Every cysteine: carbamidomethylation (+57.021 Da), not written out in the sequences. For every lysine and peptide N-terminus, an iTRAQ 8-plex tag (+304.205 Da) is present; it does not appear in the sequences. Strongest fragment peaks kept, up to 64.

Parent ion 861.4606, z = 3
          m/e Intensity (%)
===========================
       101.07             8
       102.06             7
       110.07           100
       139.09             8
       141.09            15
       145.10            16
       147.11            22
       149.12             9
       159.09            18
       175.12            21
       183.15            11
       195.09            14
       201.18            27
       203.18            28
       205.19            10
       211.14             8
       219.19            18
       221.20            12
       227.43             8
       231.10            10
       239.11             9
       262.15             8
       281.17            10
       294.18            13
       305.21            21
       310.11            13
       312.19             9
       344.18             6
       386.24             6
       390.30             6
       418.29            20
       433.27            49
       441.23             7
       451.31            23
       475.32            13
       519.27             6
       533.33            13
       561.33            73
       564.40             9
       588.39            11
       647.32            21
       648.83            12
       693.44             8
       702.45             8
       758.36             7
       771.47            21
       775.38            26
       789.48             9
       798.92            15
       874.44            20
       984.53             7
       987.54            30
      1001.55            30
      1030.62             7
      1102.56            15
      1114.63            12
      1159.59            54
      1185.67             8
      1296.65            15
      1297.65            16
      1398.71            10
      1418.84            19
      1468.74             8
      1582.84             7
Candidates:
  QQPLTELATHGDLVQGAAWSR [confident]
Precursor error: +1.7 ppm; Explained intensity: 65%; Bond coverage: 16 of 20; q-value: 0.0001; Measured neutral mass: 2581.360 Da; Residues whose order the peaks leave open: P3-L4, T5-E6, G16-A17, A18-W19
Fragment annotation:
101.07 immonium Q
102.06 immonium E
110.07 immonium H
159.09 immonium W
175.12 y1
183.15 internal-PL-28
195.09 internal-HG
211.14 internal-PL
231.10 internal-TE
239.11 internal-TH
262.15 y2
294.18 internal-PLT-18
310.11 internal-HGD
312.19 internal-PLT
344.18 internal-LTE
433.27 b1
441.23 internal-PLTE
519.27 y4
533.33 a2
561.33 b2
647.32 y6
648.83 y12^2
758.36 y7-17
771.47 b4
775.38 y7
874.44 y8
984.53 b6-17
987.54 y9
1001.55 b6
1102.56 y10
1114.63 b7
1159.59 y11
1185.67 b8
1296.65 y12
1297.65 y12 isotope
1468.74 y14

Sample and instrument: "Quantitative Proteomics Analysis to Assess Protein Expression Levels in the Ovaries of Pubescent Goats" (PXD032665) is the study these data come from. The sample comes from Capra hircus. Sample details: strain: Anhui white goat; material: ovary; itraq mix: prepubertal and pubertal ovaries. For digestion, trypsin was used. Spectra from Q Exactive HF.